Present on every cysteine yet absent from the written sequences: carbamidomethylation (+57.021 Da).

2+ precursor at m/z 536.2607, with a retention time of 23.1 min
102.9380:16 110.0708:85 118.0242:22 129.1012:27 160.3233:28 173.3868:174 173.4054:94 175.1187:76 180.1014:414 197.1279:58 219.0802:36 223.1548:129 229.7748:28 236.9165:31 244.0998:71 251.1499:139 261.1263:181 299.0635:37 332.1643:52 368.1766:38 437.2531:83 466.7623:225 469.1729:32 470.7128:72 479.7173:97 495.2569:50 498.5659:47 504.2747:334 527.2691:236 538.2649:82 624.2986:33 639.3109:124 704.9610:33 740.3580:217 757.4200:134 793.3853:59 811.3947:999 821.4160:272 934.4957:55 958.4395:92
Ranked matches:
1. LM[Oxidation]ATTTFDR - 0.99
Mods: oxidation on M2
Theoretical neutral mass: 1070.5066 Da
Explained intensity: 43%
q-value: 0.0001
Residues the ladder does not order: T6-D8
Identified fragments:
y1 175.1187
b2-64 197.1279
int(M[Oxidation]A) 219.0802
b2 261.1263
b3 332.1643
y8-18^2+ 470.7128
y8^2+ 479.7173
y4 538.2649
y5 639.3109
y6 740.3580
y7-18 793.3853
y7 811.3947
y8 958.4395

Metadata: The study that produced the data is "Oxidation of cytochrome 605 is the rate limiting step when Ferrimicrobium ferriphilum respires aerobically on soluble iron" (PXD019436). The sample analysed here came from Ferrimicrobium acidiphilum DSM 19497. Experimental condition: run type: fraction series; strain: DSM 19497; material: cells; fraction: basic reverse phase fraction 09. Proteins were cut into peptides with trypsin. Spectra were acquired by HCD fragmentation; the instrument was Orbitrap Fusion.